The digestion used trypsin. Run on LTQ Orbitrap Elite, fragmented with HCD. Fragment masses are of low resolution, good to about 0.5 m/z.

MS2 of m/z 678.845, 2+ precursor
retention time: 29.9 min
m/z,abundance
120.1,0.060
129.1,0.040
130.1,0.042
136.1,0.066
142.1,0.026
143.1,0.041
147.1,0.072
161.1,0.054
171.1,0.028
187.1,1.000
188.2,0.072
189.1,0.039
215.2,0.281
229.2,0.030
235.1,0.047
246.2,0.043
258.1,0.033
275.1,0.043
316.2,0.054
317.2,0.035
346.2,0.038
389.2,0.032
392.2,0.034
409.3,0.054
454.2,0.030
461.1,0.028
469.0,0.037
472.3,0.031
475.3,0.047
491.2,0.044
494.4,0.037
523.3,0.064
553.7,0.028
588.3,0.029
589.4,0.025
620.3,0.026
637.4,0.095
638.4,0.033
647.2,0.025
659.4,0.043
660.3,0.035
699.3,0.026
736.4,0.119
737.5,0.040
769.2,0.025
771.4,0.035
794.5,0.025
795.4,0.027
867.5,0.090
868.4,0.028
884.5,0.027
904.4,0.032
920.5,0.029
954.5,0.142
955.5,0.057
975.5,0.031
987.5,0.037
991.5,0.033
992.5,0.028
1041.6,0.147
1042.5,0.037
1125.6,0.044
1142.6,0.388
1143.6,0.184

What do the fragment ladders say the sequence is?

The precursor has m/z 678.845 and charge 2+, which gives a neutral mass of 1355.675 Da.

Beginning at water plus a proton (19.018), read the y ions from the C-terminus:
y1 147.1: +128.1 = K/Q
y2 246.2: +99.1 = V
y3 409.3: +163.1 = Y
y4 523.3: +114.0 = N
y5 637.4: +114.1 = N
y6 736.4: +99.0 = V
y7 867.5: +131.1 = M
y8 954.5: +87.0 = S
y9 1041.6: +87.1 = S
y10 1142.6: +101.0 = T
Mass difference, last y ion to MH+: 214.1 = perhaps D + V, or L/I + T (order unknown)

b ions: N-terminus first, starting mass one proton (1.007):
b2 215.2: +214.2 = perhaps D + V, or L/I + T (order unknown)
b3 316.2: +101.0 = T

Result: <214.2>TSSMVNNYV(K/Q), incomplete where a mass is shown.

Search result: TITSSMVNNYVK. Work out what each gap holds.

214.2 Da is TI, whose residues add up to 214.132.
The peptide's calculated mass is 1355.676 Da.

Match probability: 99%
Identified fragments: 147.1 = y1; 246.2 = y2; 409.3 = y3; 523.3 = y4; 637.4 = y5; 736.4 = y6; 867.5 = y7; 954.5 = y8; 1041.6 = y9; 1142.6 = y10; 215.2 = b2; 316.2 = b3; 129.1 = y1-18; 229.2 = y2-17; 1125.6 = y10-17; 472.3 = b5-18; 187.1 = a2; 920.5 = a9; 136.1 = imm. Y; 638.4 = y5 iso1; 737.5 = y6 iso1; 868.4 = y7 iso1; 955.5 = y8 iso1; 1042.5 = y9 iso1; 1143.6 = y10 iso1